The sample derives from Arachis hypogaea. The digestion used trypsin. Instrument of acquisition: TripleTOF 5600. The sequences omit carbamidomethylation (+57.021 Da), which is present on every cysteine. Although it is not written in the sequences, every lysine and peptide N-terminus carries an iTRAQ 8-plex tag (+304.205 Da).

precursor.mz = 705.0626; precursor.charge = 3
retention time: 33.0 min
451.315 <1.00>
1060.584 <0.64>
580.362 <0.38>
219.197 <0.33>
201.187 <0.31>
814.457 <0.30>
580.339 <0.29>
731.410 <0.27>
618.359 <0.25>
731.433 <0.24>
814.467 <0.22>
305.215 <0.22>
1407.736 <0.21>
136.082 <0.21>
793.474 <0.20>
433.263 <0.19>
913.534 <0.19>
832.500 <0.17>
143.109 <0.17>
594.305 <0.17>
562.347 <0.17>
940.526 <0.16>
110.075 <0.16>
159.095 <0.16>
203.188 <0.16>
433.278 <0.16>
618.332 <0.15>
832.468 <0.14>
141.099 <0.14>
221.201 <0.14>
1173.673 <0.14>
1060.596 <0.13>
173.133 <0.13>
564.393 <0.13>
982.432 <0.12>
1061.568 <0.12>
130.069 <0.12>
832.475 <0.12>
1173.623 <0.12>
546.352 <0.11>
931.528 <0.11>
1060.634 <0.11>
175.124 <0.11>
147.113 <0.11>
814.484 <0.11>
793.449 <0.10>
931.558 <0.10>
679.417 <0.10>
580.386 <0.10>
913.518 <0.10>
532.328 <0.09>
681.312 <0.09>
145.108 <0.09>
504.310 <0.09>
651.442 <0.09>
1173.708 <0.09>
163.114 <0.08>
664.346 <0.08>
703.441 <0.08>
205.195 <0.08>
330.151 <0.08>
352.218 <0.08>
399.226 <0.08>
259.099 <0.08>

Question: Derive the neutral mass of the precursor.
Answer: 2112.166 Da, obtained as 3 × (m/z − 1.00728).

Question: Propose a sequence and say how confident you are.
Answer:
1. QANITVELFNVEK: 99%

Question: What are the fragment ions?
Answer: whole tag 305.215 | b1 433.278 | y1 451.315 | b2 504.310 | y2-H2O 562.347 | y2 580.362 | b3 618.359 | y3 679.417 | a4 703.441 | b4 731.433 | y4 793.474 | b5-H2O 814.467 | y12-NH3++ 832.468 | b5 832.475 | b6-H2O 913.534 | b6 931.558 | y5 940.526 | b7 1060.596 | b8 1173.673

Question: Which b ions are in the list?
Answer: b1, b2, b3, b4, b5, b6, b7 and b8.